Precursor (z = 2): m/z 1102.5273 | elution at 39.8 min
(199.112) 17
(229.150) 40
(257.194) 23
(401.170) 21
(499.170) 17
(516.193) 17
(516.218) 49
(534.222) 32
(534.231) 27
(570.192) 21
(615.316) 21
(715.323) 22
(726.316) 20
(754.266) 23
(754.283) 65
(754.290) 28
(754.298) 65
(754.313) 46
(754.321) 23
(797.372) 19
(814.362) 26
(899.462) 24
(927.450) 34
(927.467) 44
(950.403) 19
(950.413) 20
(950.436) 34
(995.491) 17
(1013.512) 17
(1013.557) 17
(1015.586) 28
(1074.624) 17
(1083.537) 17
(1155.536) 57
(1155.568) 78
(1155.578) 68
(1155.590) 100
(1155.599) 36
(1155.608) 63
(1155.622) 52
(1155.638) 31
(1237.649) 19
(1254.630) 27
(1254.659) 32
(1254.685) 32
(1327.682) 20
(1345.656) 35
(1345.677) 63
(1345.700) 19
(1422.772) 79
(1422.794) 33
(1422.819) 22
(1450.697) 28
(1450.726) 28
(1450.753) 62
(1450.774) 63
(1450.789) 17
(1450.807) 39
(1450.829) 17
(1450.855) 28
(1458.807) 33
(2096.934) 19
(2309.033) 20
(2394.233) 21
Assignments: b3 401.17 | b4-NH3 499.17 | b4 516.19 | y5 570.19 | b6-NH3 726.32 | y7 754.29 | b7 814.36 | a8 899.46 | b8 927.45 | y9 950.41 | b10 1155.57 | b11 1254.63 | a13 1422.77 | b13 1450.75
Best hit: REDDNIAIIDVPVPSFSDSD (fairly confident)
Modified residues: none
Error: +5.4 ppm
Explained intensity: 22%
Backbone bonds with an ion: 8 of 19
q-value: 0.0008
Source protein: Integral membrane protein 2A (ITM2A, O43736)
Observed mass: 2203.040 Da
Order taken from the database: R1-D3, N5-A7, I9-D10, P12-V13, P14-S15, F16-D20

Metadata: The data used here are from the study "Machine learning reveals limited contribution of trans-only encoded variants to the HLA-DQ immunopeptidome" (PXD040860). The sample was prepared from Homo sapiens. Recorded for this sample: run type: fraction series; strain: IHW09063; material: HLA-homozygous B lymphoblastoid cells; medium: RPMI with 15% fetal bovine serum and sodium pyruvate; extract: HLA-DQ-bound peptides (SPVL3 antibody affinity eluate); fraction: RP-HPLC fraction 25. These are peptides measured without any protease digest. The measurements were made on TripleTOF 5600.